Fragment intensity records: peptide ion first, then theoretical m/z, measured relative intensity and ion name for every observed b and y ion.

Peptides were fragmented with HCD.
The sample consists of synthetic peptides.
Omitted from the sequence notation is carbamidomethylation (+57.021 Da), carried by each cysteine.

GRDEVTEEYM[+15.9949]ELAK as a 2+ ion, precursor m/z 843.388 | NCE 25
678.275   100 b_11^2+; 218.150   81 y_2; 147.113   76 y_1; 1539.663   74 b_13; 916.401   70 b_8; 1468.626   66 b_12; 1355.542   61 b_11; 787.358   48 b_7;
331.234   43 y_3; 734.817   36 b_12^2+; 613.753   34 b_10^2+; 1079.464   33 b_9; 458.199   28 b_4; 899.418   24 y_7; 770.375   21 y_6; 557.268   20 b_5;
1129.508   19 y_9; 770.335   17 b_13^2+; 1028.460   17 y_8; 1226.499   17 b_10; 329.157   16 b_3; 1228.577   16 y_10; 460.277   15 y_4; 607.312   15 y_5;
1357.619   14 y_11; 540.236   12 b_9^2+; 214.130   11 b_2; 658.315   11 b_6; 1472.646   9 y_12

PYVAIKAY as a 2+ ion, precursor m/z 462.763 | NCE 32
261.123   100 b_2; 381.213   71 y_3; 431.229   48 b_4; 182.081   41 y_1; 360.192   37 b_3; 664.403   24 y_6; 565.334   21 y_5; 253.118   16 y_2;
494.297   16 y_4; 827.466   11 y_7; 544.313   8 b_5; 372.226   6 b_7^2+; 743.445   2 b_7

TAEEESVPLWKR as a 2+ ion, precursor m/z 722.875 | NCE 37
699.430   100 y_5; 173.092   39 b_2; 885.531   36 y_7; 1014.573   25 y_8; 175.119   20 y_1; 1143.616   20 y_9; 302.135   15 b_3; 798.498   13 y_6;
1272.658   12 y_10; 489.293   8 y_3; 303.214   7 y_2; 431.177   6 b_4; 602.377   4 y_4; 560.220   1 b_5; 1343.695   1 y_11

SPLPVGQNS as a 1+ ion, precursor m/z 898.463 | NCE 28
601.294   100 y_6; 714.378   49 y_7; 811.431   30 y_8; 494.297   16 b_5; 185.092   15 b_2; 298.176   7 b_3; 220.093   6 y_2; 395.229   6 b_4;
793.420   6 b_8; 405.173   5 y_4

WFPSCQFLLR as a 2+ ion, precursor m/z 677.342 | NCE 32
1020.530   100 y_8; 510.768   58 y_8^2+; 923.477   24 y_7; 836.445   13 y_6; 334.155   7 b_2; 175.119   6 y_1; 548.355   6 y_4; 676.414   6 y_5;
584.303   5 y_9^2+; 1167.598   5 y_9; 288.203   2 y_2; 401.287   2 y_3; 418.726   2 y_6^2+; 462.242   1 y_7^2+

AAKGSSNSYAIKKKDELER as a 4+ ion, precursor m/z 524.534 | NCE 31
615.364   100 y_10^2+; 696.896   34 y_11^2+; 523.304   32 y_8^2+; 608.987   32 y_16^3+; 579.846   31 y_9^2+; 651.685   20 y_17^3+; 703.337   20 b_8; 740.412   18 y_12^2+;
493.944   14 y_12^3+; 661.315   13 y_5; 464.933   12 y_11^3+; 546.288   12 y_4; 410.579   11 y_10^3+; 789.410   11 y_6; 502.262   10 b_6; 459.256   9 y_7^2+;
917.505   8 y_7; 175.119   7 y_1; 352.172   7 b_8^2+; 560.969   7 y_14^3+; 616.305   7 b_7; 143.081   6 b_2; 589.979   6 y_15^3+; 675.364   6 y_18^3+;
308.656   5 b_7^2+; 417.246   5 y_3; 517.283   5 b_15^3+; 797.433   5 y_13^2+; 395.209   4 y_6^2+; 531.958   4 y_13^3+; 840.949   4 y_14^2+; 912.976   4 y_16^2+;
386.900   3 y_9^3+; 478.940   3 b_14^3+; 866.400   3 b_9; 937.437   3 b_10; 1045.600   3 y_8; 304.162   2 y_2; 328.198   2 b_4; 560.297   2 b_16^3+;
597.992   2 b_17^3+; 271.176   1 b_3; 415.230   1 b_5; 469.222   1 b_10^2+

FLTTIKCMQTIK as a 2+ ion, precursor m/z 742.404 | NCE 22
612.328   100 y_10^2+; 908.469   91 y_7; 780.374   40 y_6; 261.160   34 b_2; 1223.649   30 y_10; 1021.553   29 y_8; 1337.696   29 b_11; 147.113   27 y_1;
561.804   25 y_9^2+; 1122.601   23 y_9; 576.339   21 b_5; 260.197   19 y_2; 668.870   16 y_11^2+; 1123.564   15 b_9; 361.245   13 y_3; 362.207   11 b_3;
463.255   10 b_4

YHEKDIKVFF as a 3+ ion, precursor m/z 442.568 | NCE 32
166.086   100 y_1; 301.130   63 b_2; 313.155   25 y_2; 430.172   19 b_3; 507.274   18 b_8^2+; 457.740   15 b_7^2+; 786.378   15 b_6; 673.294   14 b_5;
337.151   10 b_5^2+; 412.223   10 y_3; 581.816   10 y_9^2+; 540.318   9 y_4; 580.809   6 b_9^2+; 914.473   5 b_7; 653.402   4 y_5

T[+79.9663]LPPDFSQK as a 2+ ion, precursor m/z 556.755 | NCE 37
818.404   100 y_7; 409.706   93 y_7^2+; 721.352   87 y_6; 147.113   54 y_1; 509.272   21 y_4; 361.179   15 y_6^2+; 362.203   10 y_3; 624.299   8 y_5;
275.171   7 y_2; 255.140   4 y_4^2+

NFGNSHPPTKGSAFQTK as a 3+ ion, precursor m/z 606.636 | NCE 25
778.894   100 y_15^2+; 581.317   24 y_11^2+; 262.119   15 b_2; 750.384   10 y_14^2+; 693.362   7 y_13^2+; 852.429   6 y_16^2+; 738.378   5 y_7; 649.846   4 y_12^2+;
1161.626   4 y_11; 657.274   3 b_6; 248.160   2 y_2; 319.140   2 b_3; 532.790   2 y_10^2+; 147.113   1 y_1; 433.740   1 y_8^2+

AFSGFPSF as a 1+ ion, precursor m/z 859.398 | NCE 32
350.171   100 y_3; 363.166   22 b_4; 253.118   21 y_2; 219.113   9 b_2; 510.235   6 b_5; 306.145   4 b_3; 497.239   4 y_4; 166.086   2 y_1